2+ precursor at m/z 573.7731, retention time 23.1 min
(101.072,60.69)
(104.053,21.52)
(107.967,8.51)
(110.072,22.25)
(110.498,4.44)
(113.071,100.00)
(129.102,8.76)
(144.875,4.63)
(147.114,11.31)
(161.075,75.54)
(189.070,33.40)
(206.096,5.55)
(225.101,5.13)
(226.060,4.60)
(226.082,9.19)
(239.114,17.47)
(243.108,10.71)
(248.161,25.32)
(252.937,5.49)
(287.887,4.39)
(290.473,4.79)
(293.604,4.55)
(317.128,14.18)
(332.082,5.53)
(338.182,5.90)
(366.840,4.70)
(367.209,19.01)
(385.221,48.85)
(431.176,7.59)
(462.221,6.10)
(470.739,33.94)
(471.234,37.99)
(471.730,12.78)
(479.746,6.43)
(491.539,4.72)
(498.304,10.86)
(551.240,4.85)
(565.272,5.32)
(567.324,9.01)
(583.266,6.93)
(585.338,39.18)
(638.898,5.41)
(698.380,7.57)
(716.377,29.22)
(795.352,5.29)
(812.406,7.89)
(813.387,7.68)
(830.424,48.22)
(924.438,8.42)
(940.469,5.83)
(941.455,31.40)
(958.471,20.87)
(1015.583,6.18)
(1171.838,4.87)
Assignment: GMQNMSIHTK (0.99)
Modifications: none; Calculated monoisotopic mass: 1145.5321 Da; Error: -0.4 ppm; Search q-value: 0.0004; Protein: Keratin, type II cytoskeletal 8 (KRT8, P05787); Species: Homo sapiens; Neutral mass: 1145.532 Da; Peptide ends: one end was not made by the enzyme; Residues the ladder does not order: G1-M2
Fragment annotation: 101.072 (immonium Q), 104.053 (immonium M), 110.072 (immonium H), 129.102 (y1-H2O), 147.114 (y1), 161.075 (a2), 189.070 (b2), 239.114 (int. HT), 243.108 (int. QN), 248.161 (y2), 317.128 (b3), 338.182 (int. SIH), 367.209 (y3-H2O), 385.221 (y3), 431.176 (b4), 470.739 (y8-H2O++), 471.234 (y8-NH3++), 479.746 (y8++), 498.304 (y4), 567.324 (y5-H2O), 585.338 (y5), 716.377 (y6), 812.406 (y7-H2O), 813.387 (y7-NH3), 830.424 (y7), 940.469 (y8-H2O), 941.455 (y8-NH3), 958.471 (y8)

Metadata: The material is from Homo sapiens. Sample conditions: strain: MKN-45; material: cells; health: stomach cancer; fraction: fraction 7. Proteins were subjected to digestion with trypsin. The instrument in this experiment was Q Exactive; ions were fragmented by HCD.